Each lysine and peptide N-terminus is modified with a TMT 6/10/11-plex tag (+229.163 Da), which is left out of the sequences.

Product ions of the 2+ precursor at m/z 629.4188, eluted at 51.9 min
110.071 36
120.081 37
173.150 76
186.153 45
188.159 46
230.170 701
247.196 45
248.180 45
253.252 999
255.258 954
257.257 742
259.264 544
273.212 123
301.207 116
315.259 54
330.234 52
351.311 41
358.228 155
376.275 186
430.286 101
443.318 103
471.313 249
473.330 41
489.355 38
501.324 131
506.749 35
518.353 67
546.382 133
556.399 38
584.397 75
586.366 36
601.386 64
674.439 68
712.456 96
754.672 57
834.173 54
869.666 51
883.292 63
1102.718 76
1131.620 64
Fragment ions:
m/z 230.170: whole tag
m/z 273.212: a1+
m/z 301.207: b1+
m/z 330.234: a2+
m/z 358.228: b2+
m/z 376.275: y1+
m/z 443.318: a3+
m/z 471.313: b3+
m/z 489.355: y2+
m/z 546.382: y3+
m/z 556.399: a4+
m/z 584.397: b4+
m/z 674.439: y4+
m/z 712.456: b5+
Interpretation: AGLIQGIK
Match probability: 0.99
Next best: none in contention
Modifications: only the fixed ones; Chemical formula: C52[13C]8H106N12[15N]2O14; Bonds covered: 7 of 7; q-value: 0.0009; Protein match: Polygalacturonase (KIW84_064326, A0A9D4WBC8); Neutral mass: 1256.823 Da

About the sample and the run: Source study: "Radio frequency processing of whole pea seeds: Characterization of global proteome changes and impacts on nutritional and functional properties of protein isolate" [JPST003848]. The sample analysed here came from Lathyrus oleraceus subsp. oleraceus. Experimental condition: material: seed protein isolate. The proteins underwent trypsin digestion. Spectrometer: Q Exactive.